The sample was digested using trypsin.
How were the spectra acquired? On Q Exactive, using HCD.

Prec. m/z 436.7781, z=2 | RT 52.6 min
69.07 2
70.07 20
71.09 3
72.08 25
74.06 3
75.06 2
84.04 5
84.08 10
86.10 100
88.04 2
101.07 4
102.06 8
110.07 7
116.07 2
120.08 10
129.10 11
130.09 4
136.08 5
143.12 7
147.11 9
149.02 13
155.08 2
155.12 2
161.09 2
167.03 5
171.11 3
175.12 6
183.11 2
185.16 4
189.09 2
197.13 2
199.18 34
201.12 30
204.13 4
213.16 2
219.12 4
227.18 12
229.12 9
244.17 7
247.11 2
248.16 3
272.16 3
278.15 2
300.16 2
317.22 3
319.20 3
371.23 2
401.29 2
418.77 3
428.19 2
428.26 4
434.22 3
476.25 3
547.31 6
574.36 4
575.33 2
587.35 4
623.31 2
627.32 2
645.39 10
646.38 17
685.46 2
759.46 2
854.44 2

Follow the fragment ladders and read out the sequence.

Precursor: m/z 436.7781; charge: 2+; neutral mass: 871.542 Da.

We read the y series from the C-terminus, starting from water plus a proton (19.018):
y1 147.11: +128.09 = K
y2 248.16: +101.05 = T
y3 319.20: +71.04 = A
y4 434.22: +115.02 = D
y5 547.31: +113.09 = L/I
y6 646.38: +99.07 = V
y7 759.46: +113.08 = L/I
Beyond the last y ion, up to the whole peptide (MH+): 113.09 = L/I

Match: LLVLDATK, calculated mass 871.538 Da. These steps cannot tell L from I.

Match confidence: 0.99
Peak annotations: 147.11 [y(1)]; 248.16 [y(2)]; 319.20 [y(3)]; 434.22 [y(4)]; 547.31 [y(5)]; 646.38 [y(6)]; 759.46 [y(7)]; 227.18 [b(2)]; 129.10 [y(1)-18]; 130.09 [y(1)-17]; 371.23 [y(7)-18(2+)]; 199.18 [a(2)]; 428.26 [p-17(2+)]; 185.16 [LV-28 internal]; 201.12 [LD-28 internal]; 213.16 [LV internal]; 229.12 [LD internal]; 300.16 [LDA internal]; 72.08 [imm V]; 74.06 [imm T]; 84.08 [imm K-17]; 86.10 [imm L/I]; 88.04 [imm D]